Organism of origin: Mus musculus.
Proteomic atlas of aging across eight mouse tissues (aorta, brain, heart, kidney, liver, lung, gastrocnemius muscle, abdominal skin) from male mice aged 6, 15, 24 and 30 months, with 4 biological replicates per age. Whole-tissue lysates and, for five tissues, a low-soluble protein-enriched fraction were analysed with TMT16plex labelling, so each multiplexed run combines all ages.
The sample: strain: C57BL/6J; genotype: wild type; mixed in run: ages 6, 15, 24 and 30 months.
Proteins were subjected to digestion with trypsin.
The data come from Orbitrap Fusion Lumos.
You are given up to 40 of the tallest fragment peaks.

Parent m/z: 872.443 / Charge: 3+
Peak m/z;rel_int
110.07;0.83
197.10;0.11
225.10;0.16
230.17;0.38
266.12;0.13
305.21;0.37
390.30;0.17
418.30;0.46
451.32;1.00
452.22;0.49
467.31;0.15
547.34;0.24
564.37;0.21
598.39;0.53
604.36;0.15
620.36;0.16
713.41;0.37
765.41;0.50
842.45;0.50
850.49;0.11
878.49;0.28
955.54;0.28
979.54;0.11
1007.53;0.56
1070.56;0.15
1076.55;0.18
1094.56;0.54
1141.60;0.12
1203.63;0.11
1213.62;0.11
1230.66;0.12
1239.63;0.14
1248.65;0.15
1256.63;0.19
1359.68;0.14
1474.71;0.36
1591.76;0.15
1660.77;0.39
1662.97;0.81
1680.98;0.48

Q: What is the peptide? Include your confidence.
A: [TMTpro]-IEW[Dioxidation]LESHQDADIEDFK[TMTpro]
Probability correct: 0.90

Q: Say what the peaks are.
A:
mz,ion
110.07,imm(H)
197.10,internal SH-28
225.10,internal SH
266.12,internal HQ
305.21,cleaved tag
390.30,a1
418.30,b1
451.32,y1
547.34,b2
598.39,y2
713.41,y3
765.41,b3
842.45,y4
850.49,a4
878.49,b4
955.54,y5
979.54,a5
1007.53,b5
1070.56,y6
1076.55,b6-18
1094.56,b6
1141.60,y7
1213.62,b7-18
1256.63,y8
1359.68,b8
1474.71,b9
1591.76,y11-17
1660.77,b11

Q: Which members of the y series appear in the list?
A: y1, y2, y3, y4, y5, y6, y7 and y8.

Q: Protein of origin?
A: Endoplasmic reticulum chaperone BiP (Hspa5, P20029), residues 603 to 618.

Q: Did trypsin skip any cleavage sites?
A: The peptide contains none.

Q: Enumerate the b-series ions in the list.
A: b1, b2, b3, b4, b5, b6, b8, b9 and b11.